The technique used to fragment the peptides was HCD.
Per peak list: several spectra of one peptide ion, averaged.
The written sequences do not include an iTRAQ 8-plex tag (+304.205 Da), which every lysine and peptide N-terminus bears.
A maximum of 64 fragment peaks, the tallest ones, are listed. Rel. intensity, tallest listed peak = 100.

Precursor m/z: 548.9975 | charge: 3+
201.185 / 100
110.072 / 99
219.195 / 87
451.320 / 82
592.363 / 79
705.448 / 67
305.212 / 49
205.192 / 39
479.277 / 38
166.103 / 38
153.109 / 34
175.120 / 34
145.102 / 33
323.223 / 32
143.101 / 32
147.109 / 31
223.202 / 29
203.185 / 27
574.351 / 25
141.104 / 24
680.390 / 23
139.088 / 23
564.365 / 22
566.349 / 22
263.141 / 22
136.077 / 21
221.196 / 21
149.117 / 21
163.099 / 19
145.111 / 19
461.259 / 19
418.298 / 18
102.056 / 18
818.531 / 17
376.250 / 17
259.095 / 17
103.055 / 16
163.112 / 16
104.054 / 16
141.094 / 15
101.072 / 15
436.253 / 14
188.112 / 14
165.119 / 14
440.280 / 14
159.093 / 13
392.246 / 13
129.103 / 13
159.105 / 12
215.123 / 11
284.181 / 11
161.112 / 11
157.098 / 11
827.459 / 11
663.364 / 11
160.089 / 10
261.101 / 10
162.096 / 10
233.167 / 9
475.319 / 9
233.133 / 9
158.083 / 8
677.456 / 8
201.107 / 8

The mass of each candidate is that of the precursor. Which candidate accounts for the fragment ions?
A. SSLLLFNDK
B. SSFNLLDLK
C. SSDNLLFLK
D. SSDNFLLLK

SSLLLFNDK, listed as A. The b and y ions that match come to 9 for A, 3 for B, 3 for C and 3 for D.

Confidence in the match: very strong, 99%
Assigned peaks: 451.320 is y1 | 592.363 is b3 | 705.448 is b4 | 305.212 is tag ion | 479.277 is b2 | 574.351 is b3-H2O | 680.390 is y3 | 564.365 is a3 | 566.349 is y2 | 818.531 is b5 | 392.246 is b1 | 827.459 is y4 | 663.364 is y3-NH3 | 677.456 is a4